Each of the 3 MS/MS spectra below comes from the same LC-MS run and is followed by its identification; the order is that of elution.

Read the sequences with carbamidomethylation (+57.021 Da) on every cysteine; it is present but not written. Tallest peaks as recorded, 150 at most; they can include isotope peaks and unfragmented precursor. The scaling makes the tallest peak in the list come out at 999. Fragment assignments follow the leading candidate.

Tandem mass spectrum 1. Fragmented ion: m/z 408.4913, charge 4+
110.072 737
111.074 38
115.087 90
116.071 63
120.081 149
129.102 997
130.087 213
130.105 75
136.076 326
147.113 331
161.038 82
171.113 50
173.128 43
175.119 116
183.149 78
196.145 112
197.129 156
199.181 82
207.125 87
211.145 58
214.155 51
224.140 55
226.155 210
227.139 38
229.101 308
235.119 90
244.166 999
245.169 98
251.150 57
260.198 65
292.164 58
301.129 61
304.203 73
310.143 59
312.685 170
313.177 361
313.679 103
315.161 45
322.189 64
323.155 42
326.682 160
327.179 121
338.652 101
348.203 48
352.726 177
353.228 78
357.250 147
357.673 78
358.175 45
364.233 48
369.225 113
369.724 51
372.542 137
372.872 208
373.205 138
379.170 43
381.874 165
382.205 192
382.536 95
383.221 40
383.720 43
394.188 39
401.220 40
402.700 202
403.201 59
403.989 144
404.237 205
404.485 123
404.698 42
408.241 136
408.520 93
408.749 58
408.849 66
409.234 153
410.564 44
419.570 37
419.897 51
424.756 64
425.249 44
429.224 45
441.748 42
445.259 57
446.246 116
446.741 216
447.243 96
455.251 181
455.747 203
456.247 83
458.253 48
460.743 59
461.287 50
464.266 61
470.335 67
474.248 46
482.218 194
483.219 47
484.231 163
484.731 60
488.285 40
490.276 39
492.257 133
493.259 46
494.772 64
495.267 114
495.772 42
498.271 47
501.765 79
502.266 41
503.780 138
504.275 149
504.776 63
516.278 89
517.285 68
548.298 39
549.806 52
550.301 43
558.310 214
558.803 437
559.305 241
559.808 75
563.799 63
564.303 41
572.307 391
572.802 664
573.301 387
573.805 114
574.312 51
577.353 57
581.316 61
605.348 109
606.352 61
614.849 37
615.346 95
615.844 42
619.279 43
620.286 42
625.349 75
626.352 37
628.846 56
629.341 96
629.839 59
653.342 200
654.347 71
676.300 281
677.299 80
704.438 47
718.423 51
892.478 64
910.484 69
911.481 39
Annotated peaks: 147.11: y1; 244.17: y2; 357.25: y3; 470.34: y4; 304.20: y5++; 704.44: y6; 352.73: y6++; 424.76: y8++; 348.20: y12++++; 464.27: b8++; 581.32: b10++; 129.10: y1-H2O; 130.09: y1-NH3; 226.16: y2-H2O; 227.14: y2-NH3; 224.14: b2-H2O; 516.28: b4-NH3; 653.34: b5-NH3; 326.68: b5-H2O++; 327.18: b5-NH3++; 383.22: b6-H2O++; 383.72: b6-NH3++; 910.48: b8-NH3; 455.25: b8-H2O++; 455.75: b8-NH3++; 503.78: b9-H2O++; 504.28: b9-NH3++; 572.31: b10-H2O++; 572.80: b10-NH3++; 628.85: b11-H2O++; 629.34: b11-NH3++; 214.16: a2; 403.99: precursor-H2O++++; 404.24: precursor-NH3++++; 171.11: int LG; 183.15: int IP-CO; 207.13: int PH-CO; 211.15: int IP; 235.12: int PH; 251.15: int HL; 292.16: int KY; 301.13: int YH; 364.23: int HII; 379.17: int GSPH; 429.22: int KYH; 461.29: int PHII; 110.07: imm H; 136.08: imm Y; 111.07: imm H isotope; 130.11: y1-H2O isotope; 245.17: y2 isotope; 353.23: y6++ isotope; 404.49: precursor-NH3++++ isotope; 456.25: b8-NH3++ isotope; 504.78: b9-NH3++ isotope; 573.30: b10-NH3++ isotope; 573.81: b10-NH3++ 2nd isotope; 574.31: b10-NH3++ 3rd isotope; 629.84: b11-NH3++ isotope; 654.35: b5-NH3 isotope; 911.48: b8-NH3 isotope
Interpretation: QLKYHLGSPHIIPK (0.99)

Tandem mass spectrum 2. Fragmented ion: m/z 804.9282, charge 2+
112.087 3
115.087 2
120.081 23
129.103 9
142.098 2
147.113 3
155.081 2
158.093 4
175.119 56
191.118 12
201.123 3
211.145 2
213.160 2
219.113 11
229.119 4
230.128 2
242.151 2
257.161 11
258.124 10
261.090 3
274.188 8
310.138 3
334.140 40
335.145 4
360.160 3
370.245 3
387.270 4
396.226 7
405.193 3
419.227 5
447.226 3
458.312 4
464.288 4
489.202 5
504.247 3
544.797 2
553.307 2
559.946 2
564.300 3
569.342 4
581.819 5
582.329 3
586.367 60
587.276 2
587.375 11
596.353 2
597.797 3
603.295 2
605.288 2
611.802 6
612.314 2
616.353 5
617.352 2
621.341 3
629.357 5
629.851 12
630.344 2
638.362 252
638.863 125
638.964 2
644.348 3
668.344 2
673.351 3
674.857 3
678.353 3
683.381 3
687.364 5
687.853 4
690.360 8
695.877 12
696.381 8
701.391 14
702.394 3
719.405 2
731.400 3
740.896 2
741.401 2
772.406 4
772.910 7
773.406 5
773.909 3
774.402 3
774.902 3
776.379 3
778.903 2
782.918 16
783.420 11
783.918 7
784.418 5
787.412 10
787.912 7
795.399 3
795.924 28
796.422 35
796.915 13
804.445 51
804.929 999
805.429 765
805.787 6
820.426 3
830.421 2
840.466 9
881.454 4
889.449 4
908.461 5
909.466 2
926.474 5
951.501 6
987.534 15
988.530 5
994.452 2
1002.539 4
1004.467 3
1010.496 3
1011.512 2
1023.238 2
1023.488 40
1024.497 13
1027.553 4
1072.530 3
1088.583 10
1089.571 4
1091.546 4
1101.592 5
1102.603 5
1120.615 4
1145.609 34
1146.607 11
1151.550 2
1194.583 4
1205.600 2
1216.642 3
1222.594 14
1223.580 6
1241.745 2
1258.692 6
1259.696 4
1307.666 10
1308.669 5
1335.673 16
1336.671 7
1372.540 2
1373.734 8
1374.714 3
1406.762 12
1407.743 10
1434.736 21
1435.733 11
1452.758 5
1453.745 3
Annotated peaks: 175.12: y1; 274.19: y2; 387.27: y3; 458.31: y4; 586.37: y5; 701.39: y6; 553.31: y9++; 581.82: y10++; 638.36: y11++; 695.88: y12++; 731.40: y13++; 219.11: b2; 334.14: b3; 447.23: b4; 504.25: b5; 605.29: b6; 908.46: b8; 1023.49: b9; 1151.55: b10; 1222.59: b11; 611.80: b11++; 1335.67: b12; 668.34: b12++; 1434.74: b13; 158.09: y1-NH3; 257.16: y2-NH3; 370.25: y3-NH3; 569.34: y5-NH3; 683.38: y6-H2O; 840.47: y7-NH3; 987.53: y8-NH3; 1088.58: y9-NH3; 544.80: y9-NH3++; 1145.61: y10-NH3; 1258.69: y11-NH3; 629.36: y11-H2O++; 629.85: y11-NH3++; 1373.73: y12-NH3; 687.36: y12-NH3++; 587.28: b6-H2O; 191.12: a2; 419.23: a4; 795.92: precursor-H2O++; 796.42: precursor-NH3++; 804.93: precursor++; 201.12: int DL-CO; 213.16: int IV; 229.12: int DL; 112.09: imm R-NH3; 120.08: imm F; 335.15: b3 isotope; 587.38: y5 isotope; 638.86: y11++ isotope; 696.38: y12++ isotope; 702.39: y6 isotope; 805.43: precursor++ isotope; 909.47: b8 isotope; 988.53: y8-NH3 isotope; 1024.50: b9 isotope; 1146.61: y10-NH3 isotope; 1259.70: y11-NH3 isotope; 1336.67: b12 isotope; 1435.73: b13 isotope
Interpretation: FADLGTFRDQAIVR (0.99)

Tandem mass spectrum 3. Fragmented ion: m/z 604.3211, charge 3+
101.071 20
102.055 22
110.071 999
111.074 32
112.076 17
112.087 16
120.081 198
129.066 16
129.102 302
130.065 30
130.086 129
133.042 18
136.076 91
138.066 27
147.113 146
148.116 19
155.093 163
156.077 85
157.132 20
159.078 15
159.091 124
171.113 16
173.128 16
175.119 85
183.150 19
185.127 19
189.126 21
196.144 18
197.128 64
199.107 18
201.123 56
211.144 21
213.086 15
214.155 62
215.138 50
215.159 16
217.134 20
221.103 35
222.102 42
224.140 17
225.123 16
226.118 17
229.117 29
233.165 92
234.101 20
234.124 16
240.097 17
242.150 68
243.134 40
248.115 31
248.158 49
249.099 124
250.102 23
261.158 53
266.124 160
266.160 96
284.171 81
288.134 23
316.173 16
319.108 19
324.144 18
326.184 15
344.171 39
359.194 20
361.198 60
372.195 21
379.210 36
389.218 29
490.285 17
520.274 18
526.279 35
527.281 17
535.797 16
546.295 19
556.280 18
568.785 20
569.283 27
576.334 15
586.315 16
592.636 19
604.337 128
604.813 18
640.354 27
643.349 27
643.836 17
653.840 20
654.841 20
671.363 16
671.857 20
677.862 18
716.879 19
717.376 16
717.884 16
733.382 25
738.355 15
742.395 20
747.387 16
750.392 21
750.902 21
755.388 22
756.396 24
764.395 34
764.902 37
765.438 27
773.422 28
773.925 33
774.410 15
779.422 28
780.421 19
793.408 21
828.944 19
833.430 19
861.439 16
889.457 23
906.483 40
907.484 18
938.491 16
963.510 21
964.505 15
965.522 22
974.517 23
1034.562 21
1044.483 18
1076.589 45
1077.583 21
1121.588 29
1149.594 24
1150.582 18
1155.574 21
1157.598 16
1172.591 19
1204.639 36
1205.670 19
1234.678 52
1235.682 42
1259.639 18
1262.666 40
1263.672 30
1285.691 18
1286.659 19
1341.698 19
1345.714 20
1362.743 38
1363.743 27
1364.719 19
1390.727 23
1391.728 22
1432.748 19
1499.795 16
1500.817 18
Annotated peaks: 147.11: y1; 284.17: y2; 640.35: y5; 755.39: y6; 1172.59: y9; 1285.69: y10; 643.35: y10++; 1432.75: y11; 716.88: y11++; 773.42: y12++; 266.12: b2; 379.21: b3; 526.28: b4; 586.32: b9++; 1341.70: b11; 671.36: b11++; 764.40: b12++; 129.10: y1-H2O; 130.09: y1-NH3; 266.16: y2-H2O; 738.36: y6-NH3; 1155.57: y9-NH3; 764.90: y12-NH3++; 828.94: y13-NH3++; 248.12: b2-H2O; 249.10: b2-NH3; 361.20: b3-H2O; 520.27: b8-NH3++; 171.11: int LG; 201.12: int DL-CO; 214.16: int QL-CO; 229.12: int DL; 233.17: int LF-CO; 242.15: int QL; 261.16: int LF; 324.14: int WH; 389.22: int QLF; 101.07: imm Q; 110.07: imm H; 112.09: imm R-NH3; 120.08: imm F; 159.09: imm W; 111.07: imm H isotope; 148.12: y1 isotope; 215.16: int QL-CO isotope; 250.10: b2-NH3 isotope; 527.28: b4 isotope; 717.38: y11++ isotope; 717.88: y11++ 2nd isotope; 773.93: y12++ isotope
Interpretation: HQLFINFRDLGWHK (0.99)

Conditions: Sample details: run type: standard. Fragmentation was done with HCD. These are synthetic peptides, not a digest.